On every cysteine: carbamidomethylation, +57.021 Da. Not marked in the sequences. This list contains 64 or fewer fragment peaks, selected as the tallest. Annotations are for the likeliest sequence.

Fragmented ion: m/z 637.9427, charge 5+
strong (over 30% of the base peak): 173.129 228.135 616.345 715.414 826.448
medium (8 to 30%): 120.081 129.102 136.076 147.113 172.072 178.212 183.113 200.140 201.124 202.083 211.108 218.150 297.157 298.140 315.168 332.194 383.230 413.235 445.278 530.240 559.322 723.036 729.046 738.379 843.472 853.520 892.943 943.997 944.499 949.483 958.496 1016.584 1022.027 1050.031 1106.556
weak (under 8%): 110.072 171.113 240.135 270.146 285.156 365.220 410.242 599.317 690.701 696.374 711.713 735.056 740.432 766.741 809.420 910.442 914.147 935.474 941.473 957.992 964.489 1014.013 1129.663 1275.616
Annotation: nothing assigned
Proposed peptide: no reliable match

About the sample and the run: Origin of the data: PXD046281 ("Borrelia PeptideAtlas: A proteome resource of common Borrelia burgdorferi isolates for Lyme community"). Sample: Borreliella burgdorferi. Experimental condition: run type: fraction series; strain: B31-5A4; extract: total proteome, high pH reversed-phase fractionation; fraction: fraction 12.